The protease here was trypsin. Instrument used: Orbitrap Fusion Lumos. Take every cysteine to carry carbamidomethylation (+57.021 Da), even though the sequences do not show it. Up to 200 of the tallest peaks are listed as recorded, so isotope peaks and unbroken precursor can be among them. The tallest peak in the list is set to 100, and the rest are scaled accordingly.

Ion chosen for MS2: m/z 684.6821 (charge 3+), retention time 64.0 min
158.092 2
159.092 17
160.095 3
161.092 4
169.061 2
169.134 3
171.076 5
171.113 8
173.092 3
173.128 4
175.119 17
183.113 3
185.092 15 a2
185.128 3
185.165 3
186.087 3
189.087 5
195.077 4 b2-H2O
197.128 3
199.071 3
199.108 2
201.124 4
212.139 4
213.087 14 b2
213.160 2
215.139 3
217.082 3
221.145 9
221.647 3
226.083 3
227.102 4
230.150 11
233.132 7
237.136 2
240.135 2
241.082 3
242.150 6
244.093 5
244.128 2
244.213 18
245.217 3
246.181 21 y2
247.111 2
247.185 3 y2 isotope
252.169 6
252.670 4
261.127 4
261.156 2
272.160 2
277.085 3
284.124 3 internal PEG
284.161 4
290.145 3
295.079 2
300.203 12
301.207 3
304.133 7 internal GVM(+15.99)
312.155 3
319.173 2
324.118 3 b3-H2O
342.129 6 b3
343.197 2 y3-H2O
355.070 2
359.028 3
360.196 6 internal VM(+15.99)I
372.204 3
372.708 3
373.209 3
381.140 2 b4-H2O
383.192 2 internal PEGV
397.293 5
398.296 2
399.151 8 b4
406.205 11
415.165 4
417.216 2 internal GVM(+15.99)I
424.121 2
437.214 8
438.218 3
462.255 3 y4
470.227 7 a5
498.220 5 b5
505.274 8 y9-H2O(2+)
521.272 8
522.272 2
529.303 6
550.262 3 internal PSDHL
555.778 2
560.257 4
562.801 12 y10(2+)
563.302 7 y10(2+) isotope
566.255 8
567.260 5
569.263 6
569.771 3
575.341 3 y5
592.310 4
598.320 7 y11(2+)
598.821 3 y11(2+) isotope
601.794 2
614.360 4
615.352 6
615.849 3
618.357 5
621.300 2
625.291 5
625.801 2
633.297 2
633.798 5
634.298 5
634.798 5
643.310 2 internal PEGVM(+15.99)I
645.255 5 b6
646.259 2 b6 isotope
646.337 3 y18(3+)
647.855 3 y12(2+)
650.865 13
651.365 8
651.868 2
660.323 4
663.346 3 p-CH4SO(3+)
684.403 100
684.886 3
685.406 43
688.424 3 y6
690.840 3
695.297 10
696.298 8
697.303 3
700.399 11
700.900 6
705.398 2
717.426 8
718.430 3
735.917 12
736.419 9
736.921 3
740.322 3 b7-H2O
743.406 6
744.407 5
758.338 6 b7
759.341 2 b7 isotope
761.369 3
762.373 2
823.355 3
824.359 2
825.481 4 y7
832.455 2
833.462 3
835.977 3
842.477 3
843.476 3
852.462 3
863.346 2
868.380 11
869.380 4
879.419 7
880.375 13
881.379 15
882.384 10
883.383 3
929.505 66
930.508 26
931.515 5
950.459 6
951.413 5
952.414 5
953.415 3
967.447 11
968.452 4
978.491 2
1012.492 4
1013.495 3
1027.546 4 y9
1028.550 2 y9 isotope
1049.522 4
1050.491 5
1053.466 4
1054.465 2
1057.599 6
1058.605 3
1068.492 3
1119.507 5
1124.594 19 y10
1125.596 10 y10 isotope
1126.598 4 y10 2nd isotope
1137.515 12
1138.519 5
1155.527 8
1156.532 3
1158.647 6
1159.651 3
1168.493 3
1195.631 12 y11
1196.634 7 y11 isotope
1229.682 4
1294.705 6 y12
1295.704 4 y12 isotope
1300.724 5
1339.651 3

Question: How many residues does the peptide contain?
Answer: The peptide is 19 residues long.

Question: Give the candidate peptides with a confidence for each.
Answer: DPEGVM(+15.99)IVAPSDHLITDVK (confidence 0.99)